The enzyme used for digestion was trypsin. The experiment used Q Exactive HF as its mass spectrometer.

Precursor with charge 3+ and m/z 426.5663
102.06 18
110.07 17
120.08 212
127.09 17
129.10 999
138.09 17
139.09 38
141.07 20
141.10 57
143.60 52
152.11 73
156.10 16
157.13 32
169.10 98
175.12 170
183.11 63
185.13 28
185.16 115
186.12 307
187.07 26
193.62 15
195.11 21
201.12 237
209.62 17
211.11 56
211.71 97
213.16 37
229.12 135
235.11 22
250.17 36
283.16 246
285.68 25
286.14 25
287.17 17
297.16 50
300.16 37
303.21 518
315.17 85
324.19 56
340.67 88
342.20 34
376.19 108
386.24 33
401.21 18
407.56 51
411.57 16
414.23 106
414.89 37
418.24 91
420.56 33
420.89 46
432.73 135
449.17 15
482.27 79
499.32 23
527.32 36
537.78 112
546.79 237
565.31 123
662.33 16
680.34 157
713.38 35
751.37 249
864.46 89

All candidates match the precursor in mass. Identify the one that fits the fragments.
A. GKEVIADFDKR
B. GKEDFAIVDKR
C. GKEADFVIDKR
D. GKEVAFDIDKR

Option A: GKEVIADFDKR. Matched fragment ions of the b and y series: 20 for A, 9 for B, 9 for C and 12 for D.

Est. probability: 99%
Fragment assignments: 102.06 -> imm. E; 120.08 -> imm. F; 143.60 -> y2-NH3²⁺; 152.11 -> y2²⁺; 157.13 -> int(IA-CO); 169.10 -> b2-NH3; 175.12 -> y1; 185.13 -> int(IA); 185.16 -> int(VI-CO); 186.12 -> b2; 187.07 -> int(AD); 201.12 -> int(EV-CO); 209.62 -> y3²⁺; 211.11 -> int(EV-H2O); 213.16 -> int(VI); 229.12 -> int(EV); 283.16 -> y4²⁺; 287.17 -> a3; 297.16 -> b3-H2O; 300.16 -> int(IAD); 303.21 -> y2; 315.17 -> b3; 324.19 -> int(EVI-H2O); 340.67 -> y5²⁺; 342.20 -> int(EVI); 376.19 -> y6²⁺; 386.24 -> a4; 401.21 -> y3-NH3; 407.56 -> y10³⁺; 414.23 -> b4; 418.24 -> y3; 420.56 -> precursor-H2O³⁺; 420.89 -> precursor-NH3³⁺; 432.73 -> y7²⁺; 449.17 -> int(ADFD); 482.27 -> y8²⁺; 499.32 -> a5; 527.32 -> b5; 537.78 -> y9-H2O²⁺; 546.79 -> y9²⁺; 565.31 -> y4; 662.33 -> y5-H2O; 680.34 -> y5; 713.38 -> b7; 751.37 -> y6; 864.46 -> y7